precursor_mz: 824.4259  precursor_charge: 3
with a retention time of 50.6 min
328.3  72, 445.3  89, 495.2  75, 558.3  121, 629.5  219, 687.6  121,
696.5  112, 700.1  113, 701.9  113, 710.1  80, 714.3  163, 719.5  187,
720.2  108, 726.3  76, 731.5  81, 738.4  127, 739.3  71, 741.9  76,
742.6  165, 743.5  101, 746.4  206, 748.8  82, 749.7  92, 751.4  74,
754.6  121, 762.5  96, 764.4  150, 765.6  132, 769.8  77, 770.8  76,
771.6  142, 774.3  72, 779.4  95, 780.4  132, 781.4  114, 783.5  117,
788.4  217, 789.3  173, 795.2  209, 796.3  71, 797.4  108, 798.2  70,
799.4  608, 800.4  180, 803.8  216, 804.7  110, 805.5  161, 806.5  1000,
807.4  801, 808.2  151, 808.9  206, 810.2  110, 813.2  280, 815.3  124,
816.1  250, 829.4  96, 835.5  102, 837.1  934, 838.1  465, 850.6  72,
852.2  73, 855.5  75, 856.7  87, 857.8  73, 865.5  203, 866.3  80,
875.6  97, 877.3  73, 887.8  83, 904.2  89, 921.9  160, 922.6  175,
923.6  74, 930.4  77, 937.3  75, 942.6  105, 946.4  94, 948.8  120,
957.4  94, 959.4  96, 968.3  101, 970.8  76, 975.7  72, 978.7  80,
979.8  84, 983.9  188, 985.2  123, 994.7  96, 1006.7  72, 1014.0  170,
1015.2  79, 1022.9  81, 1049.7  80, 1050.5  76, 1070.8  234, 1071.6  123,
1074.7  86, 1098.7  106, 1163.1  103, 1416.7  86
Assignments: {"y4": 445.3, "y5": 558.3, "y6": 629.5, "b13(2+)": 687.6, "y7": 742.6, "y7+i": 743.5, "y14(2+)": 788.4, "b8": 799.4, "b8+i": 800.4, "b15(2+)": 808.9, "y15(2+)": 837.1, "y8": 855.5, "b16(2+)": 865.5, "b17(2+)": 921.9, "b18(2+)": 957.4, "b19(2+)": 1014.0, "b20(2+)": 1070.8, "y10": 1098.7, "b22(2+)": 1163.1}
Candidates:
1) AEHSFAGVPC[+57.0215]GIM[+15.9949]DQLIALLGQK (prob. 85%)
2) AEHSFAGVP[+15.9949]C[+57.0215]GIMDQLIALLGQK (prob. 5%)
Too few site-determining ions to place the modification firmly.
Molecular formula: C108H175N29O33S2
Calculated monoisotopic mass: 2470.2349 Da
Error: +8.5 ppm
Backbone bonds with an ion: 10 of 22
Protein match: Galactokinase 1 (GALK1, F7DHW2)
Protein positions: 173-195
Organism: Equus caballus
Neutral mass: 2470.256 Da

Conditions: The sample was sourced from Equus caballus. Proteins were subjected to digestion with trypsin. Acquisition instrument: Orbitrap Fusion. Fragments were measured at unit resolution, so match them within 0.5 m/z.